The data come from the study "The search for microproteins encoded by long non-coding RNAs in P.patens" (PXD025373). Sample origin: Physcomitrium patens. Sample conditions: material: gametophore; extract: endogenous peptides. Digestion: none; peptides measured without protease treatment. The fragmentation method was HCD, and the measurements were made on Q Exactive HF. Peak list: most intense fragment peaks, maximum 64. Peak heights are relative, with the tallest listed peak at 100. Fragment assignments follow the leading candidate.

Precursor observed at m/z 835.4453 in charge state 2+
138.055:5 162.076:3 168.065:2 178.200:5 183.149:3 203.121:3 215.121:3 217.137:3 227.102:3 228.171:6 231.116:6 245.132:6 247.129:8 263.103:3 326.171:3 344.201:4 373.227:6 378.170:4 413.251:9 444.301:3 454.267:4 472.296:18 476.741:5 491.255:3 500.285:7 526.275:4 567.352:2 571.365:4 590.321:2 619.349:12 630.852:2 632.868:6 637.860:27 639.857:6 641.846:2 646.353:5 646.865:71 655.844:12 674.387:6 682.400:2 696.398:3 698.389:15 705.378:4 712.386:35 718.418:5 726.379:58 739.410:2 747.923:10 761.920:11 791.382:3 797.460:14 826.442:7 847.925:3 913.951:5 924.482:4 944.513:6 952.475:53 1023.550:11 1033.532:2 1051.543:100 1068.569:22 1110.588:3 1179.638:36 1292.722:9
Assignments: {"1051.543": "b(9)", "646.865": "b(11)^2+", "726.379": "b(6)", "952.475": "b(8)", "1179.638": "b(10)", "712.386": "b(12)^2+", "637.860": "b(11)-18^2+", "472.296": "int. VKIM", "698.389": "a(6)", "619.349": "y(5)", "761.920": "b(13)^2+", "1023.550": "a(9)", "1292.722": "b(11)", "413.251": "b(3)", "247.129": "y(2)", "500.285": "b(4)", "826.442": "prec-18^2+", "228.171": "int. VK", "245.132": "int. IM", "944.513": "y(8)", "373.227": "int. KIM", "231.116": "int. MV", "718.418": "y(6)", "476.741": "b(8)^2+", "344.201": "int. IMV", "454.267": "int. PEVK", "378.170": "y(3)", "526.275": "b(9)^2+", "924.482": "a(8)", "227.102": "int. PE", "326.171": "int. PEV", "491.255": "y(4)", "217.137": "int. IM-28", "203.121": "int. MV-28", "1033.532": "b(9)-18", "590.321": "b(10)^2+", "567.352": "int. PEVKI"}
What it could be:
- [Acetyl]-TIRSPEPEVKIMVE [very strong, 99%]
Mass error: +0.2 ppm
Intensity explained: 80%
Backbone bonds with an ion: 9 of 13
Protein match: Photosystem I P700 chlorophyll a apoprotein A1 (psaA, Q8MFA3)
Protein positions: 2-15
Protein's organism: Physcomitrium patens
Measured neutral mass: 1668.876 Da
Order not fixed by the main ion series: T1-R3, P5-E6, P7-E8